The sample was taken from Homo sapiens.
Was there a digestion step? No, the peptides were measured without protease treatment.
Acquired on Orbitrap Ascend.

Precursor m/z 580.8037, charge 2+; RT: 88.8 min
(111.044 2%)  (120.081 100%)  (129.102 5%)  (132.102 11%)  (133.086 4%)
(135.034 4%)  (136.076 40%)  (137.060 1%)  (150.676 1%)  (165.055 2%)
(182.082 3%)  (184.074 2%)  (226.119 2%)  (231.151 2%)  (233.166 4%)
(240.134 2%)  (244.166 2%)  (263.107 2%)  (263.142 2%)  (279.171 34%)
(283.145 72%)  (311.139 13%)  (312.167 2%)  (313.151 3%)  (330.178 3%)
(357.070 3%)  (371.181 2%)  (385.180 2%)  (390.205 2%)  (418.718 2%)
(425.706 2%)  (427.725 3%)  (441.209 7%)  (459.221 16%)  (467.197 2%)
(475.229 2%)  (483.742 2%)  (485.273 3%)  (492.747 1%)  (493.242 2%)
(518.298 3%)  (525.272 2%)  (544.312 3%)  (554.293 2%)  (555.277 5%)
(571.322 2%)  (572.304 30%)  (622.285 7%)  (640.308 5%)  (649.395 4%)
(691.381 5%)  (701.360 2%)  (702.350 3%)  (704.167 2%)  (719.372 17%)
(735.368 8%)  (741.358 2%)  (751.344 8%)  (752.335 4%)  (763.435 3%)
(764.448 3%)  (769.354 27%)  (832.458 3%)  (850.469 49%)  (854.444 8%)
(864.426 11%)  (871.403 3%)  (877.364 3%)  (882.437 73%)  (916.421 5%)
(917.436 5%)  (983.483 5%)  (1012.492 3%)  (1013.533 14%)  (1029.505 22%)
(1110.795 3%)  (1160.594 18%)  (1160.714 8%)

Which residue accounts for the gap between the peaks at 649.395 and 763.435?
They sit 114.040 apart, and that matches asparagine (N) (residue mass 114.043).

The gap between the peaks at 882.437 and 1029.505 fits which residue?
A gap of 147.068 fits phenylalanine (F), residue mass 147.068.

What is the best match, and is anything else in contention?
{"FYSNKEIFL": "high, 99%"}

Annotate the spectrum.
y1 at 132.10, y2 at 279.17, y5 at 649.40, y6 at 763.44, y7 at 850.47, y8 at 1013.53, b2 at 311.14, b5 at 640.31, b6 at 769.35, b6++ at 385.18, b7 at 882.44, b8 at 1029.51, y7-H2O at 832.46, b6-H2O at 751.34, b7-H2O at 864.43, a2 at 283.15, a6 at 741.36, a7 at 854.44, p at 1160.59, int. SNK-H2O at 312.17, int. SNK at 330.18, int. EIF at 390.21, int. SNKE at 459.22, int. NKEI at 485.27, int. YSNK at 493.24, int. KEIF at 518.30, F immonium at 120.08, Y immonium at 136.08